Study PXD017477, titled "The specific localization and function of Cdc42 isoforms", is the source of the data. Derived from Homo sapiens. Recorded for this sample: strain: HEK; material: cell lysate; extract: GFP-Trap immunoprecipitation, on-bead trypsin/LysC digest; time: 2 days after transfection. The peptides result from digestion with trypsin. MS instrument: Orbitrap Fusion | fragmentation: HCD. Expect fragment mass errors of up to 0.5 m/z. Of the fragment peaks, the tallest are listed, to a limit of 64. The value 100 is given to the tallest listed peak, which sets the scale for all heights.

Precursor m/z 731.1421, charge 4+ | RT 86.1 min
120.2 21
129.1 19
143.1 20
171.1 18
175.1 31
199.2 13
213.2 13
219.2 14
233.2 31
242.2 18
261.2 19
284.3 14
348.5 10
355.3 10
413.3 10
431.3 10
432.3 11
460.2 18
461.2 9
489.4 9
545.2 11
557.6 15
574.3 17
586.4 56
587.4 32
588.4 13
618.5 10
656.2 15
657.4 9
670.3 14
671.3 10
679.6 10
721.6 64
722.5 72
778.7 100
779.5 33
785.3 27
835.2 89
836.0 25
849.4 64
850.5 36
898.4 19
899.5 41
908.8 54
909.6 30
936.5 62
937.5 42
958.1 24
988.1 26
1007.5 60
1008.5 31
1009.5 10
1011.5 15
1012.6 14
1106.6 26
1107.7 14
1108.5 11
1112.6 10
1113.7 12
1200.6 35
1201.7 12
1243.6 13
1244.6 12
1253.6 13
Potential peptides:
1. KLRGETVQVDTTNILFVASGAFNGLDR, probability 99%
Modified residues: none
Matched intensity: 51%
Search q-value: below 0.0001
Protein match: ATP-dependent clpX-like chaperone, mitochondrial (CLPX, O76031)
Taxon: Homo sapiens
Precursor neutral mass: 2920.539 Da
Residues whose order the peaks leave open: K1-L2, R3-V9, T11-I14, G20-F22, G24-D26
Peak assignments: y1 175.1; y4 460.2; y5 574.3; y8 849.4; y9 936.5; y10 1007.5; y11 1106.6; y12 1253.6; y17 2+ 898.4; b2 242.2; b9 1011.5; b14 2+ 778.7; b15 2+ 835.2; b16 2+ 908.8; b17 2+ 958.1; a6 657.4; b13 2+ or y6 721.6; imm F 120.2; y8 iso1 850.5; y9 iso1 937.5; y10 iso1 1008.5; y11 iso1 1107.7